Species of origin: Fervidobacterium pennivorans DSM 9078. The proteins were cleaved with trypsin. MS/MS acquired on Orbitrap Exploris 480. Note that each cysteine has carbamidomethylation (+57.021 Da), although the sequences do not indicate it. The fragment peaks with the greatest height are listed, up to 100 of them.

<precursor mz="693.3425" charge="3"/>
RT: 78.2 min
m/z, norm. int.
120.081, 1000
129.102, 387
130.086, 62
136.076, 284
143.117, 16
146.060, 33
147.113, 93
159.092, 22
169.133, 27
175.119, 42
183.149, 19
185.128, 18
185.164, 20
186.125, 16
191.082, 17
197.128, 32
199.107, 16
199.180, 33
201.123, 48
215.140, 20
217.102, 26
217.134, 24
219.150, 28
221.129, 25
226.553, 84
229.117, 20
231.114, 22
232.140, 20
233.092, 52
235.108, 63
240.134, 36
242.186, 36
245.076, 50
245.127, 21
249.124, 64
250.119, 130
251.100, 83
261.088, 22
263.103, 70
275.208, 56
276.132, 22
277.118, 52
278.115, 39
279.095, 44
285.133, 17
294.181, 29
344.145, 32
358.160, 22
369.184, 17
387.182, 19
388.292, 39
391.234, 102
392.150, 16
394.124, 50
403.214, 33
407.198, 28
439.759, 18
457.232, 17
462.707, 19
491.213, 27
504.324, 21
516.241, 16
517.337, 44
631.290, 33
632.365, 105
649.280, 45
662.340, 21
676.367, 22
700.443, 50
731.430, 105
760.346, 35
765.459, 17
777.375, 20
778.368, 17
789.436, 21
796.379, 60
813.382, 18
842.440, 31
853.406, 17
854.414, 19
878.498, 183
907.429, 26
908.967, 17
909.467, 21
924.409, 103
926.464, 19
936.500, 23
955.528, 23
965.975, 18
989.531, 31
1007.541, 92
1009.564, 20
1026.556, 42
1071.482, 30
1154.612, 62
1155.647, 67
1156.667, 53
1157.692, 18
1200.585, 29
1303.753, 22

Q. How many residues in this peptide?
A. The peptide has 16 residues.

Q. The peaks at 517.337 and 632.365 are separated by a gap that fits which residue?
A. It works out to 115.028, which fits aspartate (D) (residue mass 115.027).

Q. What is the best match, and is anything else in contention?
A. FDEKEFQFEFVDELKK
Probability: 99%

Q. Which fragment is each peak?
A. imm F (120.081), y1-H2O (129.102), y7 (878.498), y5 (632.365), y6 (731.430), b7 (924.409), y1 (147.113), y8 (1007.541), b2 (263.103), internal EF-CO (249.124), a2 (235.108), y9 (1154.612), y1-NH3 (130.086), y2 (275.208), internal EF (277.118), internal DE (245.076), b5 (649.280), y4 (517.337), y3 (388.292), internal LK (242.186), internal VDE (344.145), y8-H2O (989.531), b8 (1071.482), internal EFVD (491.213), internal DEL (358.160), internal FQ (276.132), b7²⁺ (462.707), y15²⁺ (965.975), internal VDEL (457.232)

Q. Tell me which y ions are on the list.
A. y1, y2, y3, y4, y5, y6, y7, y8, y9 and y15.

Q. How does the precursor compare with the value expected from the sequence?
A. Expected m/z 693.3421; deviation +0.6 ppm.

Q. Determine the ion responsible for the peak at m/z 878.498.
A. m/z: 878.498 | Ion: y7 | Description: the last 7 residues (FVDELKK), charge 1+